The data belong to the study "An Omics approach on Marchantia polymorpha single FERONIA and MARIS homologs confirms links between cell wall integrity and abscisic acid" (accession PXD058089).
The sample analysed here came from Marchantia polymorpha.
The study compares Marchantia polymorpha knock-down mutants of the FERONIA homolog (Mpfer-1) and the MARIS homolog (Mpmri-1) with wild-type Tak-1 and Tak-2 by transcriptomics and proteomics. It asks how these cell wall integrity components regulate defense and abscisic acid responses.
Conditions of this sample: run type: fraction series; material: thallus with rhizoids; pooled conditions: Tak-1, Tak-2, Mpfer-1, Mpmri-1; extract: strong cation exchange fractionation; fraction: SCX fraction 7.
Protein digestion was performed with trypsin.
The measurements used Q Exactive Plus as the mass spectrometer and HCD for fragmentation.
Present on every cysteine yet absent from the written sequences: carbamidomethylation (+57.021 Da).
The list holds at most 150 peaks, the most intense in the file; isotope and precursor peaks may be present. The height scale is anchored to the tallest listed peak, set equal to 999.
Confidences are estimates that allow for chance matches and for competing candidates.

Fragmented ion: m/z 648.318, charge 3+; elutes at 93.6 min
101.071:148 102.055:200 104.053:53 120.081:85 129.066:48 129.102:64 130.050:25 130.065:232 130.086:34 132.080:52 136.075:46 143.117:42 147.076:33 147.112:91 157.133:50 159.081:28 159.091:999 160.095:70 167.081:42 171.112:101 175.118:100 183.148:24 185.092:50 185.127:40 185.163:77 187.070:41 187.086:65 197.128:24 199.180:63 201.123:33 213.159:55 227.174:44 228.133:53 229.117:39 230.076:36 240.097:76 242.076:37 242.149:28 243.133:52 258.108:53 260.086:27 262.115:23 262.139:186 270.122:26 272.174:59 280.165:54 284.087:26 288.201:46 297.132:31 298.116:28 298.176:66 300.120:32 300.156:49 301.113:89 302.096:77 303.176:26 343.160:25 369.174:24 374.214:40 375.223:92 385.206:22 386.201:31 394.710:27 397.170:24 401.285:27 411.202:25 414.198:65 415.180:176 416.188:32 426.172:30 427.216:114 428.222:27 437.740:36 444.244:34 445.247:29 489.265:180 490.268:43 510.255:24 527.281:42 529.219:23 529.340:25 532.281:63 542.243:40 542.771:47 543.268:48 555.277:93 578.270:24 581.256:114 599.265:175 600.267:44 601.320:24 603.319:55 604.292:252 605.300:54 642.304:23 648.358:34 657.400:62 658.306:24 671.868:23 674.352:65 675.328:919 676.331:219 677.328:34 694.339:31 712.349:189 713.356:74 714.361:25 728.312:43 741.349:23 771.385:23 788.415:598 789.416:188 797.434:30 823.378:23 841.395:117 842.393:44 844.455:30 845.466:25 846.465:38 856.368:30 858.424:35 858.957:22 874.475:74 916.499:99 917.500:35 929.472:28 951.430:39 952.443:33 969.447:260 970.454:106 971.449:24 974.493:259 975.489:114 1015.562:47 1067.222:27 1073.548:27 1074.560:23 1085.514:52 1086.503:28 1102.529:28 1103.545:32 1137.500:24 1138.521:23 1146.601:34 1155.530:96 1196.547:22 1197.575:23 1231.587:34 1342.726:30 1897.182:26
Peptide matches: {"IGEDPSLEQWLADNLDK": "99%"}
Modifications: none | Residues whose order the peaks leave open: I1-G2, P5-S6
Assignments: [(101.071, "imm Q"), (102.055, "imm E"), (129.102, "y1-H2O"), (130.086, "y1-NH3"), (143.117, "a2"), (147.112, "y1"), (157.133, "int. LA-CO"), (159.091, "imm W"), (160.095, "imm W iso1"), (167.081, "int. PS-H2O"), (171.112, "b2"), (185.092, "int. PS"), (185.127, "int. LA"), (187.070, "int. GE"), (201.123, "int. SL"), (228.133, "int. NL"), (229.117, "int. LD"), (230.076, "int. DN"), (240.097, "int. EQ-H2O"), (243.133, "int. LE"), (258.108, "int. EQ"), (262.139, "y2"), (280.165, "int. PSL-H2O"), (284.087, "int. GED-H2O"), (298.176, "int. PSL"), (300.120, "int. DPS"), (300.156, "b3"), (301.113, "int. ADN"), (302.096, "int. GED"), (343.160, "int. DNL"), (375.223, "y3"), (386.201, "y7-NH3 2+"), (394.710, "y7 2+"), (397.170, "b4-H2O"), (414.198, "int. LADN"), (415.180, "b4"), (427.216, "int. PSLE"), (428.222, "int. PSLE iso1"), (489.265, "y4"), (490.268, "y4 iso1"), (542.771, "y9-H2O 2+"), (543.268, "y9-NH3 2+"), (555.277, "int. PSLEQ"), (581.256, "b6-H2O"), (599.265, "b6"), (600.267, "b6 iso1"), (604.292, "y5"), (605.300, "y5 iso1"), (658.306, "y6-NH3"), (675.328, "y6"), (676.331, "y6 iso1"), (677.328, "y6 iso2"), (694.339, "b7-H2O"), (712.349, "b7"), (713.356, "b7 iso1"), (714.361, "b7 iso2"), (771.385, "y7-NH3"), (788.415, "y7"), (789.416, "y7 iso1"), (823.378, "b8-H2O"), (841.395, "b8"), (842.393, "b8 iso1"), (951.430, "b9-H2O"), (969.447, "b9"), (970.454, "b9 iso1"), (974.493, "y8"), (975.489, "y8 iso1"), (1085.514, "y9-NH3"), (1155.530, "b10"), (1231.587, "y10")]
Probably co-isolated: VLATDTPVMVQMQQLLR (3+, m/z 648.35): y1 175.118, b2 213.159, y2 288.201, y3 401.285, y4 529.340, b6 601.320, y5 657.400, b8 797.434, y7 916.499, y8 1015.562, y9 1146.601, y11 1342.726